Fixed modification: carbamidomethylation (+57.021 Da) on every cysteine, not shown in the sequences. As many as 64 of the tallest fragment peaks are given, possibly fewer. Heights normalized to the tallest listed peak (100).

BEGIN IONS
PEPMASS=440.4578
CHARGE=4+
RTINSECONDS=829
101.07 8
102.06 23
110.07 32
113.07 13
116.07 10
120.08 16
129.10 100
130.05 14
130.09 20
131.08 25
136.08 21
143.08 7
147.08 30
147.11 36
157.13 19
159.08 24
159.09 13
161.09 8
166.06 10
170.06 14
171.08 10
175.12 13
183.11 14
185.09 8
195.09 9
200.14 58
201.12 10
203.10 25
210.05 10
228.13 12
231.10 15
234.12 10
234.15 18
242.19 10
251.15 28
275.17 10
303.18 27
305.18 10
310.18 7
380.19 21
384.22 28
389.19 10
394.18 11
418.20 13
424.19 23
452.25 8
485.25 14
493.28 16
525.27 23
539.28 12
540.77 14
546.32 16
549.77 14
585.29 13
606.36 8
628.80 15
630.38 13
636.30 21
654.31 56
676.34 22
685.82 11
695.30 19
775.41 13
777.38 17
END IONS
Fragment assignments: 147.11 [y1 +K] | 234.15 [y2 +S] | 305.18 [y3 +A] | 452.25 [y4 +F] | 539.28 [y5 +S] | 676.34 [y6 +H] | 775.41 [y7 +V] | 485.25 [y9 2+ +GH] | 549.77 [y10 2+ +E] | 585.29 [y11 2+ +A] | 628.80 [y12 2+ +S] | 685.82 [y13 2+ +N] | 159.08 [b2 +AS] | 129.10 [y1-H2O] | 130.09 [y1-NH3] | 540.77 [y10-H2O 2+] | 131.08 [a2] | 102.06 [immonium E] | 110.07 [immonium H] | 120.08 [immonium F]
Suggested sequence: ASTENSAEGHVHSFASK
Confidence in the match: 99%
Alternatives: n/a
Molecular formula: C73H111N23O28
Calculated monoisotopic mass: 1757.7969 Da
Error: +3.0 ppm
Intensity explained: 37%
Bond coverage: 13 of 16
From protein: Dual adapter for phosphotyrosine and 3-phosphotyrosine and 3-phosphoinositide-like isoform X1 (LOC116299116, A0A6P8I8N8)
Protein positions: 134-150
Order not shown by the fragments: A1-S2, T3-E4, G9-H10

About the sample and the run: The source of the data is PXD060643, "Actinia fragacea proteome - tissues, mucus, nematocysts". Taxon: Actinia fragacea. Conditions of this sample: extract: SDT buffer protein extract, trypsin digest. The proteins were cleaved with trypsin. Instrument: Q Exactive HF (fragmentation by HCD).